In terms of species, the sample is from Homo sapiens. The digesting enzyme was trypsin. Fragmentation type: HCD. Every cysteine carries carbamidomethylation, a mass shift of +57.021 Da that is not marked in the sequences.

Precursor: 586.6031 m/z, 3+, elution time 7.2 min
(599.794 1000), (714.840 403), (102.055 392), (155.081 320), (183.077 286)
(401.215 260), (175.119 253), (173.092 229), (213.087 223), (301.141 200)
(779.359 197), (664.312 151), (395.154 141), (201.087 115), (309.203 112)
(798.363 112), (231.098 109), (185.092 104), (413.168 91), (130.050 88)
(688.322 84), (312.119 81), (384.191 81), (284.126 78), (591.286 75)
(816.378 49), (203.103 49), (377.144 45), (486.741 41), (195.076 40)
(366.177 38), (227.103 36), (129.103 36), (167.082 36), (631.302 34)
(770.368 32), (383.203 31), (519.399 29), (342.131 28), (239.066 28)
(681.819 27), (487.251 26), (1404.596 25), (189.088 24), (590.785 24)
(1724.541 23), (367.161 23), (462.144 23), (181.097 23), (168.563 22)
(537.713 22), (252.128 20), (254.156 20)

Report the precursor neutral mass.
(m/z − 1.00728) × 3 = 1756.787 Da.

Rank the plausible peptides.
EAETEPERGAGTEPER
Est. probability: 0.99

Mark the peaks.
[(102.055, "a1"), (173.092, "a2"), (175.119, "y1"), (183.077, "b2-18"), (201.087, "b2"), (203.103, "int. ET-28"), (213.087, "int. ET-18"), (227.103, "int. EP"), (231.098, "int. ET"), (312.119, "b3-18"), (383.203, "y3-18"), (384.191, "y3-17"), (401.215, "y3"), (413.168, "b4-18"), (486.741, "y9^2+"), (590.785, "y11-18^2+"), (591.286, "y11-17^2+"), (599.794, "y11^2+"), (631.302, "y5"), (664.312, "y12^2+"), (688.322, "y6"), (714.840, "y13^2+"), (779.359, "y14^2+"), (798.363, "y8-18"), (816.378, "y8")]

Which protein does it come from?
CRACD-like protein (CRACDL, Q6NV74), residues 463 to 478.

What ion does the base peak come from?
The m/z 599.794 peak is y11^2+, meaning the last 11 residues (PERGAGTEPER), charge 2+.